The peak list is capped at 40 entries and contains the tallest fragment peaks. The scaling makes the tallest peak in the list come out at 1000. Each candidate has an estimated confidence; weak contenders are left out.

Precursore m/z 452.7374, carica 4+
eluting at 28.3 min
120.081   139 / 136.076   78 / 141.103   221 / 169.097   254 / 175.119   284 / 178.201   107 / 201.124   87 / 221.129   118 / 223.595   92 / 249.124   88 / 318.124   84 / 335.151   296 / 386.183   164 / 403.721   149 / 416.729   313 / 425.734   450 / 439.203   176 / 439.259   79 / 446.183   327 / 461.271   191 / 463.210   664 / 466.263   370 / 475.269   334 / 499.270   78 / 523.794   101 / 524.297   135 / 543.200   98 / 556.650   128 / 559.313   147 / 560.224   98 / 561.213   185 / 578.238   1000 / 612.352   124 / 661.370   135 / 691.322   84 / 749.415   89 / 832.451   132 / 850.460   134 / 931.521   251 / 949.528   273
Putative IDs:
#1 TFHLLHTVPALDQC(cam)R | near certain, 99%
Mods: carbamidomethylation on C14; Monoisotopic mass: 1806.9199 Da; Cleavages seen: 13 of 14; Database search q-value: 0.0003; Source protein: DDB1- and CUL4-associated factor 1 (DCAF1, Q9Y4B6); Neutral mass: 1806.920 Da; Order not shown by the fragments: T1-F2
Peak labels: 175.119 (y1+), 335.151 (y2+), 463.210 (y3+), 578.238 (y4+), 691.322 (y5+), 249.124 (b2+), 386.183 (b3+), 499.270 (b4+), 612.352 (b5+), 749.415 (b6+), 850.460 (b7+), 425.734 (b7++), 949.528 (b8+), 475.269 (b8++), 523.794 (b9++), 559.313 (b10++), 318.124 (y2-NH3+), 446.183 (y3-NH3+), 223.595 (y3-NH3++), 560.224 (y4-H2O+), 561.213 (y4-NH3+), 832.451 (b7-H2O+), 416.729 (b7-H2O++), 931.521 (b8-H2O+), 466.263 (b8-H2O++), 221.129 (a2+), 141.103 (internal-PA-CO), 169.097 (internal-PA), 201.124 (internal-TV), 120.081 (imm F)

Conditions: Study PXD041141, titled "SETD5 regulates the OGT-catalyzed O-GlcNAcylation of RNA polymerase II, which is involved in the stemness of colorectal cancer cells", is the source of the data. Sample: Homo sapiens. The study asks how SETD5 drives stemness of colorectal cancer cells and whether it mediates OGT-catalyzed O-GlcNAcylation of RNA polymerase II. For mass spectrometry, Flag-tagged SETD5 was expressed in HEK293T cells together with OGT under OGA inhibitor (Thiamet-G) treatment, immunoprecipitated, and gel-digested to map its O-GlcNAcylation sites. The proteins had been digested by trypsin. MS instrument: Orbitrap Fusion Lumos | fragmentation: HCD.